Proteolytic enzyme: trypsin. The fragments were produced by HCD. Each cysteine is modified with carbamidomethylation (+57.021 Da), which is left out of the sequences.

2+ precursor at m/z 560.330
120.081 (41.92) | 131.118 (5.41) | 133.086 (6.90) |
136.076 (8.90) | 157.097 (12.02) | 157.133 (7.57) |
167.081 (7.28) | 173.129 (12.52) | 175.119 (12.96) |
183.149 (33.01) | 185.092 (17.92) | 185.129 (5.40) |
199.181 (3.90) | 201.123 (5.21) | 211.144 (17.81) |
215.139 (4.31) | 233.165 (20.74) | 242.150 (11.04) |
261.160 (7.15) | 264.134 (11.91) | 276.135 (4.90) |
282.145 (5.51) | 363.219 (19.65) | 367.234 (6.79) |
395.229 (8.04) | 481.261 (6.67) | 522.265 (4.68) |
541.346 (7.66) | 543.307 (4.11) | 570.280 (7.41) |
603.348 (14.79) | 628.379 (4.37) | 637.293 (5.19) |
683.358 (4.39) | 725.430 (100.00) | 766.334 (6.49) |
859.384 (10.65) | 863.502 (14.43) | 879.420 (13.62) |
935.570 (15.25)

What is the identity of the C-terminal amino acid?
Arginine, i.e. R.

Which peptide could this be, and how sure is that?
PSPIPSPVLGR (99%)

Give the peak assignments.
a2: 157.10
b2-H2O: 167.08
y1: 175.12
internal-PI-CO: 183.15
b2: 185.09
internal-PI: 211.14
b3-H2O: 264.13
b3: 282.15
y7 2+: 363.22
a4: 367.23
b4: 395.23
y5: 541.35
y6: 628.38
y7: 725.43
y9: 935.57